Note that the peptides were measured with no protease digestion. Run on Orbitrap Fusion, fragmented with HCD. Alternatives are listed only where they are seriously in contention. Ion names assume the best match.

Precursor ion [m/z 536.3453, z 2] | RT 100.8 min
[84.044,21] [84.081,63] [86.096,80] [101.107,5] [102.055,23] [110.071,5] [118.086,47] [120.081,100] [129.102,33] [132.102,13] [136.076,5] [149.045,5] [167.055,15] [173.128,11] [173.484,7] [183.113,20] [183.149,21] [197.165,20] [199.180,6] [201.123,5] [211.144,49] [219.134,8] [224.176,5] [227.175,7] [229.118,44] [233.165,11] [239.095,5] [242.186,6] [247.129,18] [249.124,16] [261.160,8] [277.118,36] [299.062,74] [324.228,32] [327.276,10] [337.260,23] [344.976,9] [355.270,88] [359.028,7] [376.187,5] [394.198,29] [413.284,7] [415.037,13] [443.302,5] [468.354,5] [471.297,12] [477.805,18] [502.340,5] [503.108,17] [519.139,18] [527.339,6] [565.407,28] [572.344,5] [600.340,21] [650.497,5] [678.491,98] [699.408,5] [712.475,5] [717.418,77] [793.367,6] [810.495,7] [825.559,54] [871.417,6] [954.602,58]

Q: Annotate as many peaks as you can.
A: {"118.09": "y1 +V", "247.13": "y2 +E", "394.20": "y3 +F", "717.42": "y6 +PLI", "242.19": "b2 +KL", "355.27": "b3 +I", "565.41": "b5 +PL", "678.49": "b6 +I", "825.56": "b7 +F", "413.28": "b7++", "954.60": "b8 +E", "477.81": "b8++", "229.12": "y2-H2O", "376.19": "y3-H2O", "699.41": "y6-H2O", "224.18": "b2-H2O", "337.26": "b3-H2O", "101.11": "a1", "327.28": "a3", "650.50": "a6", "527.34": "prec-H2O++", "183.15": "internal IP-CO", "199.18": "internal LI-CO", "211.14": "internal IP", "227.18": "internal LI", "233.17": "internal IF-CO", "249.12": "internal FE-CO", "261.16": "internal IF", "277.12": "internal FE", "324.23": "internal LIP", "471.30": "internal PLIF", "600.34": "internal PLIFE", "84.04": "Imm-E-H2O", "84.08": "Imm-K-NH3", "86.10": "Imm-L/I", "102.06": "Imm-E", "120.08": "Imm-F"}

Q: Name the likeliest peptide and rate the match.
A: KLIPLIFEV
Reliability: 99%
Runners-up: none close

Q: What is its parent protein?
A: Serine/threonine-protein kinase ULK4 (ULK4, Q96C45), residues 1030 to 1038.